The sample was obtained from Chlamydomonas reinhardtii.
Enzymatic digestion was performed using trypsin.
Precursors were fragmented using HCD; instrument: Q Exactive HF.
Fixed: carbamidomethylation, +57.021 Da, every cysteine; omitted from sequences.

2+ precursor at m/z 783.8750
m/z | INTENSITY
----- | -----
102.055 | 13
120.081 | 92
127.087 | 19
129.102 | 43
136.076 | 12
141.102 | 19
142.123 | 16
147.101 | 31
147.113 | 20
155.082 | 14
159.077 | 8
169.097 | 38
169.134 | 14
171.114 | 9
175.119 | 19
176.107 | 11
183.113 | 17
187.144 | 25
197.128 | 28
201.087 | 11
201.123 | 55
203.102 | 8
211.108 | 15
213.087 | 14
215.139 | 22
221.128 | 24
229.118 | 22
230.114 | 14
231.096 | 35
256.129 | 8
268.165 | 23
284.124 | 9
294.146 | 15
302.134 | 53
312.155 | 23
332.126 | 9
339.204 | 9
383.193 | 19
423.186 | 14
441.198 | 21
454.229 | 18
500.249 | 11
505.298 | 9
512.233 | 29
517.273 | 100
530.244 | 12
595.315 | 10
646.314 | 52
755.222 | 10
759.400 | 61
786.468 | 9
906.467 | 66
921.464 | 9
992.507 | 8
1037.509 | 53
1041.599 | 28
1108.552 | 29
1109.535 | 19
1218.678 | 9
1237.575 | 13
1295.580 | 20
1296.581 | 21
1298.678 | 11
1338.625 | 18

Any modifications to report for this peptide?
No, nothing to report.

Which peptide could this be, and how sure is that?
EVTEAMFIEPSTGR
Conf.: 99%

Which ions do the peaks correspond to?
* 517.273 = y5
* 120.081 = F immonium
* 906.467 = y8
* 759.400 = y7
* 201.123 = a2
* 302.134 = int. TEA
* 1037.509 = y9
* 646.314 = y6
* 231.096 = int. TE
* 1108.552 = y10
* 512.233 = b5-H2O
* 312.155 = b3-H2O
* 229.118 = b2
* 441.198 = b4-H2O
* 175.119 = y1
* 1338.625 = y12
* 211.108 = b2-H2O
* 213.087 = int. TE-H2O
* 102.055 = a1
* 530.244 = b5
* 500.249 = y5-NH3
* 201.087 = int. EA
* 332.126 = int. EAM
* 284.124 = int. TEA-H2O
* 203.102 = int. TE-CO
* 159.077 = int. TG

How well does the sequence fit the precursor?
m/z calculated: 783.8771. Resulting error: -2.6 ppm.

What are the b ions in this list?
b2 and b5.

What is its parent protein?
Dynein regulatory complex subunit 7 (CHLRE_14g612700v5, A0A2K3CXC4), residues 938 to 951.